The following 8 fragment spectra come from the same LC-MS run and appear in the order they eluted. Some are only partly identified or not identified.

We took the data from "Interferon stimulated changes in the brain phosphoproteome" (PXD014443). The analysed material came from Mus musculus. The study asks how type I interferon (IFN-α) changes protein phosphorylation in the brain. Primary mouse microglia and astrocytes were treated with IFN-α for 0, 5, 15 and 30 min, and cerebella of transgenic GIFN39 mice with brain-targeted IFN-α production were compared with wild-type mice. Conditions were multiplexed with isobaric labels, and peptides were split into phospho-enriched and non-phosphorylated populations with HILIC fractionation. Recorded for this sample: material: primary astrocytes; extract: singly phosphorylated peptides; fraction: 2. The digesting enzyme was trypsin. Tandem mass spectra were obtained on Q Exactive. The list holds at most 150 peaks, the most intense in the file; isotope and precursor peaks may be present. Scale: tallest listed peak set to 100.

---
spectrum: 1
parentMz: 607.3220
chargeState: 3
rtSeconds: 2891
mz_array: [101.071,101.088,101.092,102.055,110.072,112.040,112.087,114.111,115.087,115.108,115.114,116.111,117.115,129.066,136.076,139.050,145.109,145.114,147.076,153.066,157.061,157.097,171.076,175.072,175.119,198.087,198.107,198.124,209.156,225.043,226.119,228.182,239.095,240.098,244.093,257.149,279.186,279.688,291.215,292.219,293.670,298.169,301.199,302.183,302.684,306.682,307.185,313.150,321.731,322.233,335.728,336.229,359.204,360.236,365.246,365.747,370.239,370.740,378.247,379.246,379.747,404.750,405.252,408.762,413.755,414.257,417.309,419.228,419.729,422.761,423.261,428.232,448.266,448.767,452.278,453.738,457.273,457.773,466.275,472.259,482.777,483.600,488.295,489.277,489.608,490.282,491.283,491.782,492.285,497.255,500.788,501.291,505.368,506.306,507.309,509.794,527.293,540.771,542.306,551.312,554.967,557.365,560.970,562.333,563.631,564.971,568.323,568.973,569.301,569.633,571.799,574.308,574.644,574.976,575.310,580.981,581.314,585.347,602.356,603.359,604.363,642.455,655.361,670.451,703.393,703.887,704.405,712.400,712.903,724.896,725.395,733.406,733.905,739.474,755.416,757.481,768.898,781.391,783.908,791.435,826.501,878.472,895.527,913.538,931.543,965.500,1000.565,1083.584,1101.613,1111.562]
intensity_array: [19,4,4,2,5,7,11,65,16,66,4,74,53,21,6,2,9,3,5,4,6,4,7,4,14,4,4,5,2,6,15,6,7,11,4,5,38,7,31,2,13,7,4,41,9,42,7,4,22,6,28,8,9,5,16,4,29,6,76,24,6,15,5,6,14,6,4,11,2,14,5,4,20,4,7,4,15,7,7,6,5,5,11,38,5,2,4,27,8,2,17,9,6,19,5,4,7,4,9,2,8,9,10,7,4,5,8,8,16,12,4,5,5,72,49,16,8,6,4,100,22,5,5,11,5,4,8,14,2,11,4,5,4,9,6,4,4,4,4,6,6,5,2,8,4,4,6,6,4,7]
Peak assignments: y1 at 291.215, y2 at 378.247, y3 at 506.306, y4 at 603.359, y4(2+) at 302.183, y5 at 704.405, y6 at 791.435, y7 at 878.472, y8 at 965.500, b1 at 417.309, b1(2+) at 209.156, b5(2+) at 428.232, y2-H2O at 360.236, y3-H2O at 488.295, y3-NH3 at 489.277, y4-H2O at 585.347, y4-NH3(2+) at 293.670, y10-H2O(2+) at 574.308, b3-H3PO4 at 557.365, b3-H3PO4(2+) at 279.186, b4-H3PO4 at 670.451, b4-H3PO4(2+) at 335.728, b5-H3PO4 at 757.481, b5-H2O(2+) at 419.228, b6-H3PO4(2+) at 422.761, b7-H3PO4 at 931.543, b7-H3PO4(2+) at 466.275, b8-H3PO4(2+) at 509.794, internal SS-CO at 147.076, internal SS-H2O at 157.061, internal SS at 175.072, internal PQ-CO at 198.124, internal PQ at 226.119, internal PQS at 313.150, Q immonium at 101.071, cleaved tag at 145.109, reporter at 114.111, reporter at 115.108, reporter at 115.114, reporter at 116.111, reporter at 117.115, b3-H3PO4(2+) iso1 at 279.688, y1 iso1 at 292.219, y4(2+) iso1 at 302.684, b4-H3PO4(2+) iso1 at 336.229, b5-H2O(2+) iso1 at 419.729, b6-H3PO4(2+) iso1 at 423.261, y3-NH3 iso1 at 490.282, y3 iso1 at 507.309, y4 iso1 at 604.363
Match: (itraq4)-K(itraq4)AS(ph)LSSSSTPQSK(itraq4), 99%
Precursor error: -0.7 ppm; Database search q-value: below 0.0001; Taxon: Mus musculus

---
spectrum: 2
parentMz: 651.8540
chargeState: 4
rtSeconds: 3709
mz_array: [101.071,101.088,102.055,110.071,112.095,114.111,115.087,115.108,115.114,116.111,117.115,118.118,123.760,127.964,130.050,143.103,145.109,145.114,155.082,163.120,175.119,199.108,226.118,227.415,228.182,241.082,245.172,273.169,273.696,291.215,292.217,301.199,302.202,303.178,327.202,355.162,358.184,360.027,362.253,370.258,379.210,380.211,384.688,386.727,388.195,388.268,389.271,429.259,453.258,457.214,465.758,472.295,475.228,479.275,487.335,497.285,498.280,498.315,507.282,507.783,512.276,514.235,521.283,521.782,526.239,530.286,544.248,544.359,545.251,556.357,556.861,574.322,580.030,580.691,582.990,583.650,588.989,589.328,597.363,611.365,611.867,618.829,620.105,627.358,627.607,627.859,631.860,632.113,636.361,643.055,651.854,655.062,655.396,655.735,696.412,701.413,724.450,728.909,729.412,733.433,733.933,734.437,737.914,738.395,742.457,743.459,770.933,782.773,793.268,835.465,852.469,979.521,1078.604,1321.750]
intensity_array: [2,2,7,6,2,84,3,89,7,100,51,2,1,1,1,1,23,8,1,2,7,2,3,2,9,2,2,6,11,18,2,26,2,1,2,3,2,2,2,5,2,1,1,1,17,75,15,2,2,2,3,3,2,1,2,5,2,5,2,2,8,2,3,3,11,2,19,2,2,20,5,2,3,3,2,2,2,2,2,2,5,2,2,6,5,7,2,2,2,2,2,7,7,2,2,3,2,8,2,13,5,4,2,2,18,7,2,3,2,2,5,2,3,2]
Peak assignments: y1 at 291.215, y2 at 388.268, y3 at 487.335, y4 at 544.359, y6 at 742.457, y8(2+) at 556.357, y11(2+) at 733.433, y12(3+) at 580.030, y14(3+) at 655.062, b1 at 273.169, b2 at 388.195, b3 at 475.228, y2-H2O at 370.258, y6-H2O at 724.450, y9-H2O(2+) at 611.867, b3-H2O at 457.214, b4-H3PO4 at 544.248, b7-H3PO4(2+) at 521.283, a1 at 245.172, parent-H3PO4(4+) at 627.358, parent(4+) at 651.854, internal PT at 199.108, internal PQ at 226.118, internal PQE at 355.162, internal PQK(itraq4) at 498.315, internal PQK(itraq4)PQE at 852.469, Q immonium at 101.071, E immonium at 102.055, cleaved tag at 145.109, reporter at 114.111, reporter at 115.108, reporter at 115.114, reporter at 116.111, reporter at 117.115, reporter iso1 at 118.118, y1 iso1 at 292.217, y2 iso1 at 389.271, b7-H3PO4(2+) iso1 at 521.782, b4-H3PO4 iso1 at 545.251, y8(2+) iso1 at 556.861, parent-H3PO4(4+) iso1 at 627.607, parent-H3PO4(4+) iso2 at 627.859, y14(3+) iso1 at 655.396, y14(3+) iso2 at 655.735, y11(2+) iso1 at 733.933, y11(2+) iso2 at 734.437, y6 iso1 at 743.459
Match: (itraq4)-QDSS(ph)PQK(itraq4)PQEPK(itraq4)PTGVPK(itraq4), 98%
Precursor error: +2.4 ppm; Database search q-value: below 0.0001

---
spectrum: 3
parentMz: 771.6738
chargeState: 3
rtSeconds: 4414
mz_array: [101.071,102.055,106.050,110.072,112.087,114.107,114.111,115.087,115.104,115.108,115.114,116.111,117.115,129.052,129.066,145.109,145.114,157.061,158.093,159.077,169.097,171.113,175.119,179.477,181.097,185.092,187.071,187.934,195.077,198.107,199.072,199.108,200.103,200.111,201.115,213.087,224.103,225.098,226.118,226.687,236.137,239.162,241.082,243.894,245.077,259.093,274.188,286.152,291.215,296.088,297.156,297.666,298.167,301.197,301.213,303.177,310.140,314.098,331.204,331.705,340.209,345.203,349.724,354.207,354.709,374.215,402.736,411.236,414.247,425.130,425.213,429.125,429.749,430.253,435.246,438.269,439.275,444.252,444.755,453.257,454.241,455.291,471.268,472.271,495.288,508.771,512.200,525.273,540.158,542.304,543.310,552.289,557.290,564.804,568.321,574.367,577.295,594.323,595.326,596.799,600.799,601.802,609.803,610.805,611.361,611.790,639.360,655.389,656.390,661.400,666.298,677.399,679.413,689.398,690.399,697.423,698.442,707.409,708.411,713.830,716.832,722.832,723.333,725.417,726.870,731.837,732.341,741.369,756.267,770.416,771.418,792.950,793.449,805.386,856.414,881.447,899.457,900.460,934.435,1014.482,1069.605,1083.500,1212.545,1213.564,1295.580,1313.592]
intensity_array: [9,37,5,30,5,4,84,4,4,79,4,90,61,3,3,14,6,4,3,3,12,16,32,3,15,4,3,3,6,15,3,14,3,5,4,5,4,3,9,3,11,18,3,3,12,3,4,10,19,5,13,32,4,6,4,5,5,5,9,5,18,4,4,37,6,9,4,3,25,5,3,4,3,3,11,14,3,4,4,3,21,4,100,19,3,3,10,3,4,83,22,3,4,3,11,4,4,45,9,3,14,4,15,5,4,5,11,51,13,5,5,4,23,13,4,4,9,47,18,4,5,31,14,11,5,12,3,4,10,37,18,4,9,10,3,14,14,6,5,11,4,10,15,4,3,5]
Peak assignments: y1 at 175.119, y2 at 303.177, y3 at 374.215, y4 at 471.268, y4(2+) at 236.137, y5 at 542.304, y6 at 655.389, y8 at 899.457, y9 at 1014.482, b1 at 301.213, b2 at 438.269, b5 at 805.386, y1-NH3 at 158.093, y2-NH3 at 286.152, y4-NH3 at 454.241, y5-NH3 at 525.273, y8-H2O at 881.447, y10-H3PO4 at 1083.500, y11-H3PO4 at 1212.545, y12-H3PO4 at 1313.592, b4-H3PO4 at 594.323, b4-H3PO4(2+) at 297.666, b5-H3PO4 at 707.409, b5-H3PO4(2+) at 354.207, b6-H3PO4(2+) at 402.736, b7-H3PO4(2+) at 453.257, internal AP at 169.097, internal PT-CO at 171.113, internal PT-H2O at 181.097, internal PT at 199.108, internal AQ at 200.103, internal HS at 225.098, internal DE at 245.077, internal PAQ at 297.156, Q immonium at 101.071, E immonium at 102.055, H immonium at 110.072, R-NH3 immonium at 112.087, cleaved tag at 145.109, reporter at 114.107, reporter at 114.111, reporter at 115.104, reporter at 115.108, reporter at 115.114, reporter at 116.111, reporter at 117.115, internal PT iso1 at 200.111, b4-H3PO4(2+) iso1 at 298.167, b5-H3PO4(2+) iso1 at 354.709, b2 iso1 at 439.275, y4 iso1 at 472.271, y5 iso1 at 543.310, b4-H3PO4 iso1 at 595.326, y6 iso1 at 656.390, b5-H3PO4 iso1 at 708.411, y8 iso1 at 900.460
Match: (itraq4)-RHSS(ph)LPTES(ph)DEDIAPAQR, 80%; (itraq4)-RHS(ph)SLPTES(ph)DEDIAPAQR, 15%
The peaks do not settle the modification site.
Taxon: Mus musculus

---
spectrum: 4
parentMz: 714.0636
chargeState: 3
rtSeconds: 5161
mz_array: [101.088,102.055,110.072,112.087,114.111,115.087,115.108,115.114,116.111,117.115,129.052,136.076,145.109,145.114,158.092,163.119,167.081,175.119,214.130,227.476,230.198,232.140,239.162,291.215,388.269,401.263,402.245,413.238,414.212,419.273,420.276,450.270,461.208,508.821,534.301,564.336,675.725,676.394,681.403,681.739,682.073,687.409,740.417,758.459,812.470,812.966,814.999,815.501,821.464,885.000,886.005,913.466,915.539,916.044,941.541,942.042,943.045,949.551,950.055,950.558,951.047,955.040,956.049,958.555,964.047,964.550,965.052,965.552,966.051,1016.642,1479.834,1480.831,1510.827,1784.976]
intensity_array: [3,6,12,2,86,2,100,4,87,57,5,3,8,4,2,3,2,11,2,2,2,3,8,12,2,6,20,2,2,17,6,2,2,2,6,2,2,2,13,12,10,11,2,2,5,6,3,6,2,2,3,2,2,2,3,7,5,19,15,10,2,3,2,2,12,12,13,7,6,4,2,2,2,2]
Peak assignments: y1 at 291.215, y2 at 419.273, y3 at 534.301, y6 at 1016.642, y6(2+) at 508.821, y10(2+) at 758.459, y11(2+) at 814.999, y2-H2O at 401.263, y2-NH3 at 402.245, y7-H2O(2+) at 564.336, b3-H3PO4 at 414.212, b12-H3PO4(2+) at 812.470, parent-H3PO4(3+) at 681.403, E immonium at 102.055, R-NH3 immonium at 112.087, cleaved tag at 145.109, reporter at 114.111, reporter at 115.108, reporter at 115.114, reporter at 116.111, reporter at 117.115, y2 iso1 at 420.276, parent-H3PO4(3+) iso1 at 681.739, parent-H3PO4(3+) iso2 at 682.073, b12-H3PO4(2+) iso1 at 812.966, y11(2+) iso1 at 815.501
Match: (itraq4)-S(ph)AELTLREPLK(itraq4)DQK(itraq4), 90%
Precursor error: +1.1 ppm; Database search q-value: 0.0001; Taxon: Mus musculus

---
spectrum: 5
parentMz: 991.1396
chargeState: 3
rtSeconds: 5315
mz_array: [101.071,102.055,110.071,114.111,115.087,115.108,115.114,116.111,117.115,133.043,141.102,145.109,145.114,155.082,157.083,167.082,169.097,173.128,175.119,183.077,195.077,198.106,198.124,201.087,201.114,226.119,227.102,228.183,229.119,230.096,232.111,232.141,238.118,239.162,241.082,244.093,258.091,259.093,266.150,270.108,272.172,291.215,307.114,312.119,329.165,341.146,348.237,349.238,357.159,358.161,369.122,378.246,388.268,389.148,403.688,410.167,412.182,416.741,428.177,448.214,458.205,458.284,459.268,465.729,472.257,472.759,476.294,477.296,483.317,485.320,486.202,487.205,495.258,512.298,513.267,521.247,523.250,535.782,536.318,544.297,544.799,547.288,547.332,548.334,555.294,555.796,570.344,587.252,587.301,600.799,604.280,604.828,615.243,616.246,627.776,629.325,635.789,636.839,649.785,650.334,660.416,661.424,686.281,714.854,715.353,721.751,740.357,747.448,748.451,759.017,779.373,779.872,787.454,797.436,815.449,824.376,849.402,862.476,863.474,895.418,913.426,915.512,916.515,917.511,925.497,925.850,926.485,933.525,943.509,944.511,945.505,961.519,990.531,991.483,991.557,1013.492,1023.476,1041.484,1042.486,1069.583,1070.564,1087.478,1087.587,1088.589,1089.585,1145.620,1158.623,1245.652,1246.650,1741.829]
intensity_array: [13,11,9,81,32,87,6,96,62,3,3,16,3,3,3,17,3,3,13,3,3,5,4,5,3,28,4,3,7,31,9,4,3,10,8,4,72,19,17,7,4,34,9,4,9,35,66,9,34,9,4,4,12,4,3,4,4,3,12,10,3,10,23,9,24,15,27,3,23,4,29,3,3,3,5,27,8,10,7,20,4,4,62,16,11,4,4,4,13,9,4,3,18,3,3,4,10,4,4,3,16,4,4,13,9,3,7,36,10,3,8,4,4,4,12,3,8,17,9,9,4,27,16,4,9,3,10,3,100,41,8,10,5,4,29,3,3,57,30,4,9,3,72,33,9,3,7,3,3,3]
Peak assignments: y1 at 291.215, y2 at 348.237, y3 at 476.294, y4 at 547.332, y5 at 660.416, y6 at 747.448, y7 at 862.476, y9 at 1087.587, y9(2+) at 544.297, y10 at 1158.623, y11 at 1245.652, b7 at 913.426, b8 at 1041.484, b8(2+) at 521.247, b10(2+) at 649.785, y3-H2O at 458.284, y3-NH3 at 459.268, y9-H2O at 1069.583, y9-NH3 at 1070.564, y9-NH3(2+) at 535.782, b3-H2O at 483.317, b4-H2O at 570.344, b6-H2O at 824.376, b7-H3PO4 at 815.449, b7-H2O at 895.418, b7-H2O(2+) at 448.214, b8-H3PO4 at 943.509, b8-H2O at 1023.476, b8-H3PO4(2+) at 472.257, b10-H3PO4(2+) at 600.799, b11-H3PO4(2+) at 650.334, b12-H3PO4(2+) at 714.854, b13-H3PO4(2+) at 779.373, a8 at 1013.492, internal AP-CO at 141.102, internal AP at 169.097, internal EA-H2O at 183.077, internal QP-CO at 198.124, internal EA at 201.087, internal QP at 226.119, internal VE at 229.119, internal PC(cam)-CO at 230.096, internal EE-H2O at 241.082, internal QD at 244.093, internal PC(cam) at 258.091, internal EE at 259.093, internal PQD at 341.146, internal PC(cam)V at 357.159, internal VEE at 358.161, internal C(cam)VE at 389.148, internal APQD at 412.182, internal PQDS at 428.177, internal PC(cam)VE at 486.202, internal PC(cam)VEE at 615.243, internal PC(cam)VEEA at 686.281, Q immonium at 101.071, E immonium at 102.055, C(cam) immonium at 133.043, cleaved tag at 145.109, reporter at 114.111, reporter at 115.108, reporter at 115.114, reporter at 116.111, reporter at 117.115, y2 iso1 at 349.238, b8-H3PO4(2+) iso1 at 472.759, y3 iso1 at 477.296, internal PC(cam)VE iso1 at 487.205, y9(2+) iso1 at 544.799, y4 iso1 at 548.334, internal PC(cam)VEE iso1 at 616.246, y5 iso1 at 661.424, b12-H3PO4(2+) iso1 at 715.353, y6 iso1 at 748.451, b13-H3PO4(2+) iso1 at 779.872, y7 iso1 at 863.474, b8-H3PO4 iso1 at 944.511, b8-H3PO4 iso2 at 945.505, b8 iso1 at 1042.486, y9 iso1 at 1088.589, y9 iso2 at 1089.585, y11 iso1 at 1246.650
Match: (itraq4)-RISSS(ph)SAQPC(cam)VEEASAPQDSLAQGK(itraq4), 35%; (itraq4)-RIS(ph)SSSAQPC(cam)VEEASAPQDSLAQGK(itraq4), 30%; (itraq4)-RISS(ph)SSAQPC(cam)VEEASAPQDSLAQGK(itraq4), 15%; (itraq4)-RISSSS(ph)AQPC(cam)VEEASAPQDSLAQGK(itraq4), 15%
The peaks do not settle the modification site.
Taxon: Mus musculus

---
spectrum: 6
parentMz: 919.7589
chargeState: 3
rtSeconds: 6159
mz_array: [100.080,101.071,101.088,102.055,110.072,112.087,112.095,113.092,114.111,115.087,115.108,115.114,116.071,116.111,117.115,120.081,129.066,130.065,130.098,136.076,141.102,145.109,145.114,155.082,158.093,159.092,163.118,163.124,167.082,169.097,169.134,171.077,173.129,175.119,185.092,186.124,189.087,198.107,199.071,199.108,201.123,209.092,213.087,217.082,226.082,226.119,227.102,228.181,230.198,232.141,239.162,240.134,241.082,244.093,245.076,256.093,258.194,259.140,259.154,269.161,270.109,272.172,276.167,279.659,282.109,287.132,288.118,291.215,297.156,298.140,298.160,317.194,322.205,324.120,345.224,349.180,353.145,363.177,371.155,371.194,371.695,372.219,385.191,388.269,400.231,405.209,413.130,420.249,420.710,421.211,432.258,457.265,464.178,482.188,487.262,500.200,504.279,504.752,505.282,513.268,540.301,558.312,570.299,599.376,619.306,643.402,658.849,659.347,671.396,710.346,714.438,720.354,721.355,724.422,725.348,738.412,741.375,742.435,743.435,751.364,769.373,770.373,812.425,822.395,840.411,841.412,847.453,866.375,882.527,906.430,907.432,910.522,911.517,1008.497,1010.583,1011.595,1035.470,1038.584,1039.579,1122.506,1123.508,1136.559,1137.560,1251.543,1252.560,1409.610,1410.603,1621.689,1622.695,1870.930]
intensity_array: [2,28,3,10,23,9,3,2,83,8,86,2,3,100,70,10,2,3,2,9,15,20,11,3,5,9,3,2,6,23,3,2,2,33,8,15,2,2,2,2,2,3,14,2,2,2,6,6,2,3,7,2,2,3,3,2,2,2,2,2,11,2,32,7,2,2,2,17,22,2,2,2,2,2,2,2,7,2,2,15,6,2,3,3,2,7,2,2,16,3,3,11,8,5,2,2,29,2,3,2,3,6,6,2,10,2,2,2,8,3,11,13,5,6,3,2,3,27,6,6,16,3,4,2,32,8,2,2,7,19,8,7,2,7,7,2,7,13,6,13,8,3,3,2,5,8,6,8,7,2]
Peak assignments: y1 at 175.119, y2 at 276.167, y3 at 405.209, y4 at 504.279, y5 at 619.306, y6 at 720.354, y7 at 906.430, y8 at 1035.470, y9 at 1122.506, y10 at 1251.543, y12 at 1409.610, y14 at 1621.689, b5 at 769.373, b5(2+) at 385.191, b6 at 840.411, b6(2+) at 420.710, b8 at 1008.497, b8(2+) at 504.752, b9 at 1136.559, y1-NH3 at 158.093, y2-NH3 at 259.140, y15-H2O(2+) at 866.375, b3-H3PO4 at 457.265, b4-H3PO4 at 558.312, b4-H3PO4(2+) at 279.659, b5-H3PO4 at 671.396, b5-H2O at 751.364, b6-H3PO4 at 742.435, b6-H2O at 822.395, b7-H3PO4(2+) at 420.249, b8-H3PO4 at 910.522, b9-H3PO4 at 1038.584, a5 at 741.375, internal AP-CO at 141.102, internal AP at 169.097, internal PD-CO at 185.092, internal ES-CO at 189.087, internal ES-H2O at 199.071, internal PD at 213.087, internal ES at 217.082, internal QP at 226.119, internal APA at 240.134, internal PDG at 270.109, internal GTE at 288.118, internal PAQ at 297.156, internal PDGT at 371.155, internal PDGTE at 500.200, Q immonium at 101.071, E immonium at 102.055, R-NH3 immonium at 112.087, W immonium at 159.092, cleaved tag at 145.109, reporter at 114.111, reporter at 115.108, reporter at 115.114, reporter at 116.111, reporter at 117.115, R-NH3 immonium iso1 at 113.092, internal PAQ iso1 at 298.160, b6(2+) iso1 at 421.211, y4 iso1 at 505.282, y6 iso1 at 721.355, b6-H3PO4 iso1 at 743.435, b5 iso1 at 770.373, b6 iso1 at 841.412, y7 iso1 at 907.432, b9-H3PO4 iso1 at 1039.579, y9 iso1 at 1123.508, b9 iso1 at 1137.560, y12 iso1 at 1410.603, y14 iso1 at 1622.695
Match: (itraq4)-RSS(ph)TLAPAQPDGTESEWTDVETR, 70%; (itraq4)-RS(ph)STLAPAQPDGTESEWTDVETR, 25%
The peaks do not settle the modification site.
Taxon: Mus musculus

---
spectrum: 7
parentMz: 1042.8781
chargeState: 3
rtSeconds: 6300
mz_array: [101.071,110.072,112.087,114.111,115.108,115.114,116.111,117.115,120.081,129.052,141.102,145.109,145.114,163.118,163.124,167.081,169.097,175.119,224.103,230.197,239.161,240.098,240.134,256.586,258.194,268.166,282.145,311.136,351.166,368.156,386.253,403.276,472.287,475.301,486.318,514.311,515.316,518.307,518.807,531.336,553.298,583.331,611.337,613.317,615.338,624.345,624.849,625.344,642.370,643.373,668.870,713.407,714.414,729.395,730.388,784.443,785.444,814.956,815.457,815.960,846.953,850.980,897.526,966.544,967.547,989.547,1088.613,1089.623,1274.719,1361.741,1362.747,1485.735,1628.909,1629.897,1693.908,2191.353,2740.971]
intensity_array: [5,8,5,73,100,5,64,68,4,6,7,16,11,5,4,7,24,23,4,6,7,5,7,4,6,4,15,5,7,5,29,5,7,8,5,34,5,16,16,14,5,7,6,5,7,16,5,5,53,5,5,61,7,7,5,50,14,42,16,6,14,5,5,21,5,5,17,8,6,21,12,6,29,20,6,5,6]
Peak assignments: y1 at 175.119, y14(2+) at 846.953, b1 at 258.194, b2 at 386.253, b3 at 514.311, b4 at 642.370, b5 at 713.407, b6 at 784.443, b7 at 897.526, y4-CH4SO at 472.287, y6-CH4SO at 729.395, y8-CH4SO at 1088.613, y10-CH4SO at 1274.719, y14-CH4SO at 1628.909, y14-CH4SO(2+) at 814.956, b8-H3PO4 at 966.544, a1 at 230.197, a3 at 486.318, internal AP-CO at 141.102, internal AP at 169.097, internal APA at 240.134, internal PAV at 268.166, Q immonium at 101.071, R-NH3 immonium at 112.087, cleaved tag at 145.109, reporter at 114.111, reporter at 115.108, reporter at 115.114, reporter at 116.111, reporter at 117.115, b3 iso1 at 515.316, b4 iso1 at 643.373, b5 iso1 at 714.414, b6 iso1 at 785.444, y14-CH4SO(2+) iso1 at 815.457, y14-CH4SO(2+) iso2 at 815.960, b8-H3PO4 iso1 at 967.547, y8-CH4SO iso1 at 1089.623
Match: (itraq4)-LQQQAALS(ph)PTTAPAVSSVSK(itraq4)QETIM(ox)R, 85%
Precursor error: +2.9 ppm; Taxon: Mus musculus

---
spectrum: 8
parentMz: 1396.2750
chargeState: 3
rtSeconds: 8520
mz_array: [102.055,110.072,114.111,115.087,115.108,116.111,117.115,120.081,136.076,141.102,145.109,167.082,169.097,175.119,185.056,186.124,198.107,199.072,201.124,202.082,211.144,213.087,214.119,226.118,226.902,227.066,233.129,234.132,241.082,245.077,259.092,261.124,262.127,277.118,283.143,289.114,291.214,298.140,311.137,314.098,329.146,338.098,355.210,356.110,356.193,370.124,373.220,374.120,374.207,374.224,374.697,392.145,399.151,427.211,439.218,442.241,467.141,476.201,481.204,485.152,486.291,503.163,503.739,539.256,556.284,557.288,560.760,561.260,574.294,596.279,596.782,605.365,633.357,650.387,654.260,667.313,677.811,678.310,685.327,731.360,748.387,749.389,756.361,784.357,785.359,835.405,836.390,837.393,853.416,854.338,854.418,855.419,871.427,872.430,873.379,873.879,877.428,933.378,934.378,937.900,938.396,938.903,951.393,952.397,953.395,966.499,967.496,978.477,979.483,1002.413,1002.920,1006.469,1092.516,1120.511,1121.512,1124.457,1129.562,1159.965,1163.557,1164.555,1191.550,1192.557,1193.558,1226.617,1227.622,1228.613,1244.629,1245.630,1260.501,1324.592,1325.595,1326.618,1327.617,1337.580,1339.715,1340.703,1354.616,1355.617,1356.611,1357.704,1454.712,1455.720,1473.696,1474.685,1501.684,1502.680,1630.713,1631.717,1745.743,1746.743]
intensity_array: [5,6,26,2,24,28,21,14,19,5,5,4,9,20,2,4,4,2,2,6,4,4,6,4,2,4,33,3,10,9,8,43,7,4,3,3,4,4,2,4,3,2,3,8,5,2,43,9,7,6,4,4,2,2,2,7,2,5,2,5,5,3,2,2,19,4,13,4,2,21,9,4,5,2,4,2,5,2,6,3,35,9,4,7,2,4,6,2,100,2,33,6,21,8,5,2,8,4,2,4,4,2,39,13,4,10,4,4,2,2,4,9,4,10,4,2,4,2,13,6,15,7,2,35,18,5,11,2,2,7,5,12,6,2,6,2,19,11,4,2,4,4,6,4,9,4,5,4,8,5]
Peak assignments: y1 at 175.119, y3 at 373.220, y5 at 654.260, y7 at 854.338, y8 at 951.393, y8(2+) at 476.201, y11 at 1324.592, b3 at 486.291, b4 at 633.357, b5 at 748.387, b5(2+) at 374.697, b6 at 877.428, b6(2+) at 439.218, b7 at 1006.469, b7(2+) at 503.739, b8 at 1120.511, b8(2+) at 560.760, b9 at 1191.550, b9(2+) at 596.279, b10 at 1354.616, b10(2+) at 677.811, b11 at 1501.684, b12 at 1630.713, b13 at 1745.743, b13(2+) at 873.379, b14(2+) at 937.900, b15(2+) at 1002.413, b17(2+) at 1124.457, y3-H2O at 355.210, y3-NH3 at 356.193, y4-H3PO4 at 442.241, y5-H3PO4 at 556.284, y6-H3PO4 at 685.327, y7-H3PO4 at 756.361, y8-H3PO4 at 853.416, y8-H2O at 933.378, y8-H3PO4(2+) at 427.211, y9-H3PO4 at 966.499, y10-H3PO4 at 1129.562, y11-H3PO4 at 1226.617, b5-NH3 at 731.360, b10-NH3 at 1337.580, a4 at 605.365, a7 at 978.477, a8 at 1092.516, a9 at 1163.557, a10 at 1326.618, a11 at 1473.696, internal PA-CO at 141.102, internal PA at 169.097, internal NV-CO at 186.124, internal SN at 202.082, internal LP at 211.144, internal NV at 214.119, internal DE-H2O at 227.066, internal PY-CO at 233.129, internal EE-H2O at 241.082, internal DE at 245.077, internal EE at 259.092, internal PY at 261.124, internal FE at 277.118, internal YF-CO at 283.143, internal SSN at 289.114, internal PAE at 298.140, internal YF at 311.137, internal NVD at 329.146, internal DEE-H2O at 356.110, internal DEE at 374.120, internal LPY at 374.207, internal FDE at 392.145, internal EDEE at 503.163, E immonium at 102.055, F immonium at 120.081, Y immonium at 136.076, cleaved tag at 145.109, reporter at 114.111, reporter at 115.108, reporter at 116.111, reporter at 117.115, internal PY-CO iso1 at 234.132, internal PY iso1 at 262.127, y3 iso1 at 374.224, y5-H3PO4 iso1 at 557.288, b8(2+) iso1 at 561.260, b9(2+) iso1 at 596.782, b10(2+) iso1 at 678.310, b5 iso1 at 749.389, y8-H3PO4 iso1 at 854.418, y8-H3PO4 iso2 at 855.419, b13(2+) iso1 at 873.879, y8-H2O iso1 at 934.378, b14(2+) iso1 at 938.396, b14(2+) iso2 at 938.903, y8 iso1 at 952.397, y8 iso2 at 953.395, y9-H3PO4 iso1 at 967.496, a7 iso1 at 979.483, b15(2+) iso1 at 1002.920, b8 iso1 at 1121.512, a9 iso1 at 1164.555, b9 iso1 at 1192.557, b9 iso2 at 1193.558, y11-H3PO4 iso1 at 1227.622, y11 iso1 at 1325.595, a10 iso1 at 1327.617, b10 iso1 at 1355.617, b10 iso2 at 1356.611, b11 iso1 at 1502.680, b12 iso1 at 1631.717, b13 iso1 at 1746.743
Match: (itraq4)-RANFDEENAYFEDEEEDSSNVDLPYIPAENS(ph)PTR, 90%
Precursor error: +7.4 ppm; Taxon: Mus musculus